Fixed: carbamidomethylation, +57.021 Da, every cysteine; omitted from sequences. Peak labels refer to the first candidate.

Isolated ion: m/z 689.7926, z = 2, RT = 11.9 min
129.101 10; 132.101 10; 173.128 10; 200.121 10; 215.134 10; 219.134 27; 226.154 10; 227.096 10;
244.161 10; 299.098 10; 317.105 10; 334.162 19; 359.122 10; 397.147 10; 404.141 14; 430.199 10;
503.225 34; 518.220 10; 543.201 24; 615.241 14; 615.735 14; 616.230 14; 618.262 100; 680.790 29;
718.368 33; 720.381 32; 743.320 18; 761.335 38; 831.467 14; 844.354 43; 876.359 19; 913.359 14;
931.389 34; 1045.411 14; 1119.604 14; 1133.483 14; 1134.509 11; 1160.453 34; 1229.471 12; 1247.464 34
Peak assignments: 132.10 [y1]; 219.13 [y2]; 334.16 [y3]; 761.34 [y7]; 876.36 [y8]; 503.23 [b4]; 618.26 [b5]; 844.35 [b7]; 931.39 [b8]; 1045.41 [b9]; 1160.45 [b10]; 1247.46 [b11]; 430.20 [y4-H2O]; 743.32 [y7-H2O]; 913.36 [b8-H2O]; 1229.47 [b11-H2O]; 615.24 [b11-H2O++]; 615.74 [b11-NH3++]; 680.79 [precursor-H2O++]; 404.14 [SNDS internal]
Best hit: KQDMDPESNDSL
Estimated probability: 99%
Could also be: none close
Chemical formula: C54H87N15O25S
Theoretical neutral mass: 1377.5718 Da
Error: -0.9 ppm
Bonds covered: 7 of 11
Measured neutral mass: 1377.571 Da

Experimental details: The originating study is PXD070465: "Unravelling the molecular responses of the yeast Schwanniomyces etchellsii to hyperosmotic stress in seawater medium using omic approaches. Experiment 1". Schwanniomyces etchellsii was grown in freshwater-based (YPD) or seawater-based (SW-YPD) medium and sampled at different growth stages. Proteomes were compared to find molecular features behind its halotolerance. Sample conditions: organism: Schwanniomyces etchellsii; strain: CECT 11406; material: yeast cells. The enzyme used for digestion was trypsin. The peptides were measured on TripleTOF 6600+.